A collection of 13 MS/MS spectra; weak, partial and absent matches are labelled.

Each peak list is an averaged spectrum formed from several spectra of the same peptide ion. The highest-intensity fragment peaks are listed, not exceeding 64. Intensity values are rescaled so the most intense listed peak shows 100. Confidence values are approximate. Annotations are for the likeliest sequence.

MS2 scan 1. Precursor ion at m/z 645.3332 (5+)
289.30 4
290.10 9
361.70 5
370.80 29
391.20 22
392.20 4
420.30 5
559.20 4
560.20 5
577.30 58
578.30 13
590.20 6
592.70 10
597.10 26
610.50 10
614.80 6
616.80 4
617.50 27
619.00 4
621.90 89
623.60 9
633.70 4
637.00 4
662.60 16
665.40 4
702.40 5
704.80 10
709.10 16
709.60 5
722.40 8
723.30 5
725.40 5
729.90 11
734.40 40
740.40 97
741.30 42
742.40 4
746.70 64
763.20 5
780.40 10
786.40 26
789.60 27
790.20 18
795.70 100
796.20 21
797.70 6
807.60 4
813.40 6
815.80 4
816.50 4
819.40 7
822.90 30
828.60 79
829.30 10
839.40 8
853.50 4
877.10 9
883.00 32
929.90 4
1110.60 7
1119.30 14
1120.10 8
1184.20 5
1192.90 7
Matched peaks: 795.70: b21+++; 740.40: y5+; 828.60: b22+++; 746.70: b20+++; 577.30: y4+; 741.30: y5+ 13C; 883.00: b23+++; 370.80: y5++; 391.20: y3+; 1119.30: b20++; 578.30: y4+ 13C; 290.10: y2+; 722.40: y5-H2O+; 839.40: y6+; 1192.90: b21++; 420.30: y6++; 560.20: y4-NH3+; 816.50: b15++; 392.20: y3+ 13C; 289.30: y4++; 559.20: y4-H2O+
Candidate sequences:
* QVIASDLVLHHPHALTLFEDFVYWTDR (0.90)
Calculated mass: 3221.6298 Da | Matched intensity: 53% | Residues the ladder does not order: Q1-L15, T16-D20, D26-R27

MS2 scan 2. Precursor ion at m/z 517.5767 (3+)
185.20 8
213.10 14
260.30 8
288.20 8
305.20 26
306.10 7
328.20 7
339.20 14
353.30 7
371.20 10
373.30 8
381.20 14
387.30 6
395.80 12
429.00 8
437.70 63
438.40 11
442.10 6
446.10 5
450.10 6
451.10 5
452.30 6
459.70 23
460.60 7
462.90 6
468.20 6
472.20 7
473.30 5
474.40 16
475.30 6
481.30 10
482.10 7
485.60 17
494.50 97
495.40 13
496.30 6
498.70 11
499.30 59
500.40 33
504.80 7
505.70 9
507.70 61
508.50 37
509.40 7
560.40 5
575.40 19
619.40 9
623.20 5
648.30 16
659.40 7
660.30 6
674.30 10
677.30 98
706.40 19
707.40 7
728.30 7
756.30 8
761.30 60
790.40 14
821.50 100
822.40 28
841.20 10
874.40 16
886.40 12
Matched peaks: 677.30: y6+; 437.70: b7++; 761.30: b6+; 499.30: y5-H2O+; 305.20: y3+; 874.40: b7+; 648.30: b5+; 790.40: y7+; 339.20: y6++; 381.20: b6++; 886.40: y8-NH3+; 395.80: y7++; 288.20: y3-NH3+; 452.30: y8++
Candidate sequences:
* QEDFQLLC[+57.0215]PDGTK (0.90)
Calculated mass: 1549.7083 Da | Matched intensity: 36% | Residues the ladder does not order: Q1-Q5, C8-D10, G11-K13

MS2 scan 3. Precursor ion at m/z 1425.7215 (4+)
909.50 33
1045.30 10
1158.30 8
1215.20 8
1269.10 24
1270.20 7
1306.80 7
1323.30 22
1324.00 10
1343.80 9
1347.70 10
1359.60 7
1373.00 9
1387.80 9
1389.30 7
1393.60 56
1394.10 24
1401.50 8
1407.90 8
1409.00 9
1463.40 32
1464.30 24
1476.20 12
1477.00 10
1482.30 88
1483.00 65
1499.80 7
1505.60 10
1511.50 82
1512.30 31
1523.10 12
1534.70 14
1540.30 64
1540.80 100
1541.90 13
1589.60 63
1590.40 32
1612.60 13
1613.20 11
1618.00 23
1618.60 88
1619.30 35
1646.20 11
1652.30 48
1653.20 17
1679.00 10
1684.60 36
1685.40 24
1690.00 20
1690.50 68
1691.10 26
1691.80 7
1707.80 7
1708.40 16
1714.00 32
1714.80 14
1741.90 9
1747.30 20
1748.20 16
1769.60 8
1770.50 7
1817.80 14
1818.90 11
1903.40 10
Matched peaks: 1482.30: y39+++; 1618.60: y43+++; 1511.50: y40+++; 1540.30: y41+++; 1684.60: b31-H2O++; 909.50: y15++; 1463.40: y38+++ or y12+; 1323.30: y34+++; 1747.30: y47+++; 1690.00: y45+++; 1817.80: y15+; 1612.60: y28++; 1818.90: y15+ 13C; 1343.80: y23++; 1741.90: b32++; 1158.30: y20++; 1769.60: b48+++
Candidate sequences:
* VDVFTANTSFSSGPLPIYPLEQLVNKPVEELPEGVDPTRKEEHLSTEDFTK (0.90)
Calculated mass: 5698.8570 Da | Matched intensity: 36% | Residues the ladder does not order: V1-F4, T5-A6, N7-T8, S9-F10, G13-I17, Y18-L23, V24-V28, E29-L31, E33-D36, P37-D48, F49-K51

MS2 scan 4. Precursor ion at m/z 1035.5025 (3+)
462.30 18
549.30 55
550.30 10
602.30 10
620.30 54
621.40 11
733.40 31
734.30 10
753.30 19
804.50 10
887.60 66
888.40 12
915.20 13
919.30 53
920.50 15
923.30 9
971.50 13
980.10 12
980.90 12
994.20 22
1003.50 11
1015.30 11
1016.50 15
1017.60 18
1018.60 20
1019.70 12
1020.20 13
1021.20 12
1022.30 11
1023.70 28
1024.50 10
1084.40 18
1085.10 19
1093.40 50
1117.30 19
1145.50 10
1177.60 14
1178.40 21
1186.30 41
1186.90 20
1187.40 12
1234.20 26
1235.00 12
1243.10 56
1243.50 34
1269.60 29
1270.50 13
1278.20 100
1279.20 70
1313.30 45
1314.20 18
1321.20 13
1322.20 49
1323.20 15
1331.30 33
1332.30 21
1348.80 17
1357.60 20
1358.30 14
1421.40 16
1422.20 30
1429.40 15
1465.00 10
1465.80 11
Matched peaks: 1243.10: b20++; 549.30: y5+; 620.30: y6+; 919.30: y8+; 1093.40: b18++; 1322.20: b22++; 1313.30: b22-H2O++; 1186.30: b19++; 733.40: y7+; 1422.20: b24++; 1234.20: b20-H2O++; 1357.60: b23++; 462.30: y4+; 1348.80: b23-H2O++; 1177.60: b19-H2O++; 971.50: b16-H2O++; 980.90: b16++; 1465.80: b25++; 621.40: y6+ 13C; 550.30: y5+ 13C; 602.30: y6-H2O+; 1145.50: y10+; 734.30: y7+ 13C
Candidate sequences:
* QSLMQC[+57.0215]QDFHQLSQDLLLWLASAESR (0.90)
Calculated mass: 3103.4855 Da | Matched intensity: 43% | Residues the ladder does not order: Q1-L16

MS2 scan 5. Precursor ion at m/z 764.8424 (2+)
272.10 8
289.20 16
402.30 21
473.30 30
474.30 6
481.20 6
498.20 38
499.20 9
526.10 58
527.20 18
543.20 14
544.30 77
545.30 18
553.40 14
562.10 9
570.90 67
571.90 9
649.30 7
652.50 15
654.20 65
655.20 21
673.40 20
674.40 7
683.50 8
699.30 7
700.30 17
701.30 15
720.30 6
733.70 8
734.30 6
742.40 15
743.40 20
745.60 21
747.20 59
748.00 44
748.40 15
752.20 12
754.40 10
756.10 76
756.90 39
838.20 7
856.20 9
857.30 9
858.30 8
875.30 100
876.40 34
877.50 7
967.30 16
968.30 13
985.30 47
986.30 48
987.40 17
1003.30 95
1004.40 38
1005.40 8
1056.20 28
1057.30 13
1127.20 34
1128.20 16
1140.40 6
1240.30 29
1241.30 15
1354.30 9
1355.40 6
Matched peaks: 875.30: y8+; 1003.30: y9+; 544.30: y5+; 756.10: parent-H2O++; 570.90: y10++; 654.20: b5+; 526.10: b4+; 985.30: b8+; 1004.40: y9+ 13C; 498.20: a4+; 876.40: y8+ 13C; 1127.20: b10+; 473.30: y4+; 1240.30: b11+; 1056.20: b9+; 655.20: b5+ 13C; 402.30: y3+; 673.40: y6+; 527.20: b4+ 13C; 545.30: y5+ 13C; 1128.20: b10+ 13C; 289.20: y2+; 967.30: b8-H2O+; 652.50: y11++; 742.40: y7-H2O+; 1241.30: b11+ 13C; 1057.30: b9+ 13C; 752.20: b6-NH3+; 1354.30: b12+; 856.20: b7+; 272.10: y2-NH3+; 674.40: y6+ 13C; 838.20: b7-H2O+; 1140.40: y10+; 474.30: y4+ 13C; 1355.40: b12+ 13C
Candidate sequences:
* Q[-17.0265]NYHQDSEAAINR (0.99)
Calculated mass: 1527.6702 Da | Matched intensity: 71% | Residues the ladder does not order: Q1-N2, D6-S7

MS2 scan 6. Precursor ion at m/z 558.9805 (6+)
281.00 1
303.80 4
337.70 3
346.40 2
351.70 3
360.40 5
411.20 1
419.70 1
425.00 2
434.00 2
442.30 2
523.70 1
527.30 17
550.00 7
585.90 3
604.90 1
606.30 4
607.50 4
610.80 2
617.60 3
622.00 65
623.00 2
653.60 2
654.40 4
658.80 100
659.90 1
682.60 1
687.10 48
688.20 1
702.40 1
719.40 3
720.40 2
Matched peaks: 606.30: b5+; 719.40: b6+; 434.00: b7++; 720.40: b6+ 13C
Candidate sequences:
* SKDFQLFGSPLGKDLLFKDSAFGLLRVPPR (0.60)
* anything else (0.40)

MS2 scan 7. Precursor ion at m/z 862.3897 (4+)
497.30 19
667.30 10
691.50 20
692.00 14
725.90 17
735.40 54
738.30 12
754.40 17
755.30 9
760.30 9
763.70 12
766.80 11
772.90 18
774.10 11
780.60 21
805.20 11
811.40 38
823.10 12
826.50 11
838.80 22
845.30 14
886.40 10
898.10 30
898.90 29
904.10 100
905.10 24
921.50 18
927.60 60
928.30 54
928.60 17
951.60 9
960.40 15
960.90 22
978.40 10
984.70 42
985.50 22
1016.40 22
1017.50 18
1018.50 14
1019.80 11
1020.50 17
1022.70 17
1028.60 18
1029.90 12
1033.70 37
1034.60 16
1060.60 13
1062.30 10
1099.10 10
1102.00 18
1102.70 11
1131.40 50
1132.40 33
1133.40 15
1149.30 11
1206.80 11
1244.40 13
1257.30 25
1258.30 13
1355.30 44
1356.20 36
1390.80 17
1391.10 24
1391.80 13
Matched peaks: 904.10: y22+++; 927.60: y23+++; 735.40: b20+++; 1131.40: y9+; 1355.30: y22++; 811.40: b22+++; 1033.70: b19++; 1132.40: y9+ 13C; 1257.30: y20++; 1016.40: y8+; 691.50: y11++; 497.30: b5+; 1102.00: b20++; 1390.80: y23++; 754.40: y6+; 1244.40: y10+; 1060.60: y27+++; 738.30: b8+; 1206.80: y19++; 1149.30: y18++; 1019.80: y16++; 667.30: b7+; 951.60: y15++; 755.30: y6+ 13C
Candidate sequences:
* PGINDAVAPVTDEEHELYDHIDFDMEEFAK (0.99)
Calculated mass: 3445.5296 Da | Matched intensity: 48% | Residues the ladder does not order: P1-I3, N4-D5, A6-V7, P9-V10, E16-D19, F23-D24, M25-K30

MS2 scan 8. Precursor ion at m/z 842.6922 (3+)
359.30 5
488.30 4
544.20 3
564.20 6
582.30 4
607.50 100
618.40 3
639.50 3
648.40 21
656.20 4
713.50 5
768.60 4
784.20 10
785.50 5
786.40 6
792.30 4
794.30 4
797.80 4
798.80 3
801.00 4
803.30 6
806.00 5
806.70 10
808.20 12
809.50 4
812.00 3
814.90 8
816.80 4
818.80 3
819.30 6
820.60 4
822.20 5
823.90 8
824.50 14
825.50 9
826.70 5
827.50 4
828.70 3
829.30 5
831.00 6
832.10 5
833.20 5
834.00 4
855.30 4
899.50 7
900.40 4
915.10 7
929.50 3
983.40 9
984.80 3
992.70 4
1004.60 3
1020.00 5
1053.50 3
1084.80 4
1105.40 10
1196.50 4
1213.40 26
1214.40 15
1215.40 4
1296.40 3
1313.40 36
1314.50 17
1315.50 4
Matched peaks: 607.50: y12++; 1313.40: b12+; 1213.40: y12+; 648.40: b12-H2O++ or y13-NH3++; 1314.50: b12+ 13C; 784.20: y8+; 806.70: y16++; 983.40: y19-NH3++ or y19-H2O++; 899.50: y9+; 1020.00: b20++; 900.40: y9+ 13C; 488.30: y4+; 544.20: b5+
Candidate sequences:
* QTAQDPC[+57.0215]NPDSVPGC[+57.0215]DPGAAEPSR (0.90)
Calculated mass: 2525.0547 Da | Matched intensity: 49% | Residues the ladder does not order: Q1-D5, P6-N8, P9-V12, P13-C15, P17-A20, E21-R24

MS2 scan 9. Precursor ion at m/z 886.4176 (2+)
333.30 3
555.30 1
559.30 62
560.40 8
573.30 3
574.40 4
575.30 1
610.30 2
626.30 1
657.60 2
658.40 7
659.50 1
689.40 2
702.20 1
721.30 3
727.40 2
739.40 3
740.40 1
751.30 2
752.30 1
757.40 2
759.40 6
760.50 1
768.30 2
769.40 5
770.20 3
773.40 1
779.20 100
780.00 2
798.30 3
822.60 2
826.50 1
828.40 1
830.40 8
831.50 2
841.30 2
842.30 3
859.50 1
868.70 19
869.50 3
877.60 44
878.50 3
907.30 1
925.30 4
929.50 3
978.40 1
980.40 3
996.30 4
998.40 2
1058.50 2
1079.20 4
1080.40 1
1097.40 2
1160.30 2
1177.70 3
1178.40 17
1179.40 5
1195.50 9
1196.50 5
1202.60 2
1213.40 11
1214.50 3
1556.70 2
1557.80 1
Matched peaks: 779.20: y16++; 559.30: y5+; 877.60: parent-H2O++; 1213.40: b13+; 1195.50: b13-H2O+; 830.40: y8+; 560.40: y5+ 13C; 658.40: y6+; 759.40: y7+; 925.30: b10-NH3+; 929.50: y9+; 1214.50: b13+ 13C; 333.30: y3+; 721.30: y15-H2O++; 573.30: y11++; 1556.70: y16+; 831.50: y8+ 13C; 760.50: y7+ 13C; 1557.80: y16+ 13C; 659.50: y6+ 13C
Candidate sequences:
* QSPGPCGSEVATVPETGR (0.99)
Calculated mass: 1770.8207 Da | Matched intensity: 68% | Residues the ladder does not order: Q1-S2, P3-G7, S8-E9, P14-E15, T16-R18

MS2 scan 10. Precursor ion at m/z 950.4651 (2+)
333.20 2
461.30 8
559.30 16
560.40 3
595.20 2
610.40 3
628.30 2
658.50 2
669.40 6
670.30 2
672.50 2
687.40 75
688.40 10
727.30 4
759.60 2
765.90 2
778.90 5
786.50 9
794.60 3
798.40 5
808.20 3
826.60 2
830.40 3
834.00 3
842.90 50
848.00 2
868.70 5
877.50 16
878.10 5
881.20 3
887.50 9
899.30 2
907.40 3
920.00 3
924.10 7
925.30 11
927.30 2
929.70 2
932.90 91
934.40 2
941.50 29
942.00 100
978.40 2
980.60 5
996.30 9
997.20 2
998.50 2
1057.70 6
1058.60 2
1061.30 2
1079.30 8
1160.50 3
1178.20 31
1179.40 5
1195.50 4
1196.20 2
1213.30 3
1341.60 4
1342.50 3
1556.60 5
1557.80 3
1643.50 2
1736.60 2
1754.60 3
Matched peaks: 687.40: y6+; 842.90: y17++; 877.50: b18++ or y18-H2O++; 925.30: b10-NH3+; 688.40: y6+ 13C; 887.50: y8+; 786.50: y7+; 996.30: b11-NH3+; 461.30: y4+; 669.40: y6-H2O+; 1057.70: y10+; 1195.50: b13-H2O+; 794.60: y16++; 834.00: y17-H2O++; 1058.60: y10+ 13C; 997.20: b11-NH3+ 13C
Candidate sequences:
* QSPGPCGSEVATVPETGRK (0.99)
Calculated mass: 1898.9156 Da | Matched intensity: 36% | Residues the ladder does not order: Q1-S2, G4-E9, V10-A11, P14-E15, T16-K19

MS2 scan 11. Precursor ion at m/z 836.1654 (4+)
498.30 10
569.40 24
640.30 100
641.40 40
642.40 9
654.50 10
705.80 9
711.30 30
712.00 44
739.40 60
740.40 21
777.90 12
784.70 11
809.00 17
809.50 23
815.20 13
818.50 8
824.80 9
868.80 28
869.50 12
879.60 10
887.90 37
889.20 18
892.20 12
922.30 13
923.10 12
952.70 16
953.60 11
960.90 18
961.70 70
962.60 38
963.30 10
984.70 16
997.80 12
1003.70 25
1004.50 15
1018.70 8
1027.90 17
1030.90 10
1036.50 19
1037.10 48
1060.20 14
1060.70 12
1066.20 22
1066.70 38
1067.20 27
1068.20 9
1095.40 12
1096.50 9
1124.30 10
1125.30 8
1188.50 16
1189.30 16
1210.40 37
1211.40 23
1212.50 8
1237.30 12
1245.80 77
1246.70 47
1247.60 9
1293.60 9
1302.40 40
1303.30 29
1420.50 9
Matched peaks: 640.30: y6+; 1245.80: b21++; 961.70: y17++; 739.40: y7+; 641.40: y6+ 13C; 1302.40: b22++; 1066.70: y19++; 887.90: y16++; 1210.40: b10+; 1003.70: y26+++; 569.40: y5+; 1211.40: b10+ 13C; 740.40: y7+ 13C; 809.00: y14++; 1188.50: b20++; 922.30: y24+++; 1095.40: b9+ or y10+; 784.70: b13++; 498.30: y4+; 654.50: b11++; 1124.30: y20++ or b19++; 1420.50: b12+
Candidate sequences:
* YAVEDFKEIDPIFGTMKDFENLVAAVHDK (0.99)
Calculated mass: 3340.6326 Da | Matched intensity: 49% | Residues the ladder does not order: Y1-V3, E4-D5, F6-D10, G14-T15, M16-E20, V26-K29

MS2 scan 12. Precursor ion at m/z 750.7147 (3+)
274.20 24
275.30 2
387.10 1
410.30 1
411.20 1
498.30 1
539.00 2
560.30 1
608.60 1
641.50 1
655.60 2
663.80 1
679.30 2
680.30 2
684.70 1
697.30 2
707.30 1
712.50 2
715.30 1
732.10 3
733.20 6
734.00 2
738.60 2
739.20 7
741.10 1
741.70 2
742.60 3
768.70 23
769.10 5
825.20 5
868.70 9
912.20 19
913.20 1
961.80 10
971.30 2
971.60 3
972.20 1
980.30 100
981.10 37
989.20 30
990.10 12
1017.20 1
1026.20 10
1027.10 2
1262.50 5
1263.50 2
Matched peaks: 980.30: b18-H2O++; 989.20: b18++; 274.20: y2+; 768.70: y13++; 912.20: y16++; 1026.20: y18++; 961.80: y17++; 868.70: y15++; 825.20: y14++; 697.30: b7-H2O+
Candidate sequences:
* QAEVSSIPEHLTNCVRPDVR (0.90)
Calculated mass: 2249.1223 Da | Matched intensity: 66% | Residues the ladder does not order: Q1-A2, P8-D18, V19-R20

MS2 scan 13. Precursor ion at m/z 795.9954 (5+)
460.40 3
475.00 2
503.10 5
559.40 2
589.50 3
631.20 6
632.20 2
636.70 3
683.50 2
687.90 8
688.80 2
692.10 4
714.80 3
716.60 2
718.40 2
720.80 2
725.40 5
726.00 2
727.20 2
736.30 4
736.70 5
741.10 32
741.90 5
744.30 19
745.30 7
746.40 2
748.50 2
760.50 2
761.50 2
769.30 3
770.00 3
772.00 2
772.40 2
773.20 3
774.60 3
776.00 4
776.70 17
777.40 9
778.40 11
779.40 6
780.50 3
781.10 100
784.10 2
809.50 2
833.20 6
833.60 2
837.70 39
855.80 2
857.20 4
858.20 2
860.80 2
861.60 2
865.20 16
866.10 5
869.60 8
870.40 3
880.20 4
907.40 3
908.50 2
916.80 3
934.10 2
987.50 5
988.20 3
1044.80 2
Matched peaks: 744.30: b6+; 778.40: y21+++; 745.30: b6+ 13C; 631.20: b5+; 503.10: b4+; 907.40: y8+; 632.20: b5+ 13C; 908.50: y8+ 13C
Candidate sequences:
* Q[-17.0265]EDFQLLC[+57.0215]PDGTKKPVTEFATC[+57.0215]HLAQAPNHVVVSR (0.90)
Calculated mass: 3974.9407 Da | Matched intensity: 13% | Residues the ladder does not order: Q1-F4, L7-K14, P15-A27, P28-R35

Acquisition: Organism of origin: Rattus norvegicus. Fragmentation type: CID. Expect fragment mass errors of up to 0.5 m/z.